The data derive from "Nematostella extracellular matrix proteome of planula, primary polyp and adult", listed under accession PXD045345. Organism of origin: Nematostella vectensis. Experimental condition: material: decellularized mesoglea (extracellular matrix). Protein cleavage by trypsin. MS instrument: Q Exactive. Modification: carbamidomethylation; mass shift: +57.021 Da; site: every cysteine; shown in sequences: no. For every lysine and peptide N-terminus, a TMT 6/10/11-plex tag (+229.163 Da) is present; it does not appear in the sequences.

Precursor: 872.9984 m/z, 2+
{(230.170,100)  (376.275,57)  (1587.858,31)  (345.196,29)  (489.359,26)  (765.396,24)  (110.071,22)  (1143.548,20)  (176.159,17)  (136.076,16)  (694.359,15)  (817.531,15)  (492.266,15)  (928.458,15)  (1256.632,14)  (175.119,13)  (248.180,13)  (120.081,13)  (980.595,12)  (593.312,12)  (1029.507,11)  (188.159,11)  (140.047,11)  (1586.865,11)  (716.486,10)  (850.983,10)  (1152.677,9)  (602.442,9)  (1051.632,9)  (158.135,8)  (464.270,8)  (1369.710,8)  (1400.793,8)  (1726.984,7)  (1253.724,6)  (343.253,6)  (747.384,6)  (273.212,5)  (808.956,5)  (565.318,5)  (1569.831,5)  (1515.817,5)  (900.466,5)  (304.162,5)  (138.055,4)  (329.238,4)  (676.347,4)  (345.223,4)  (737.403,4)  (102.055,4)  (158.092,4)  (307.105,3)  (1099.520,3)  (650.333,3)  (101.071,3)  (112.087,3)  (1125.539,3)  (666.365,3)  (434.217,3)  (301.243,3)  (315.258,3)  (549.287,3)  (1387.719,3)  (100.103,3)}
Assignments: imm F at 120.081, imm Y at 136.076, tag ion at 230.170, b1 at 345.196, y1 at 376.275, a2 at 464.270, y2 at 489.359, b2 at 492.266, a3 at 565.318, b3 at 593.312, y3 at 602.442, a4 at 666.365, b4-H2O at 676.347, b4 at 694.359, y4 at 716.486, a5 at 737.403, b5-H2O at 747.384, b5 at 765.396, y5 at 817.531, a6 at 900.466, b6 at 928.458, y6 at 980.595, b7 at 1029.507, y7 at 1051.632, b8-H2O at 1125.539, b8 at 1143.548, y8 at 1152.677, y9 at 1253.724, b9 at 1256.632, b10 at 1369.710, y10 at 1400.793
Assignment: DFTTAYTNILK
Estimated probability: 0.99
Other possibilities: none close
PTMs: only the fixed ones
Formula: C75[13C]8H131N15[15N]2O23
Calculated monoisotopic mass: 1743.9813 Da
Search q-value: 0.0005
From protein: Activator 1 subunit 5 (NEMVEDRAFT_v1g166542, A7S523)
Species: Nematostella vectensis
Measured neutral mass: 1743.982 Da
Residues the ladder does not order: none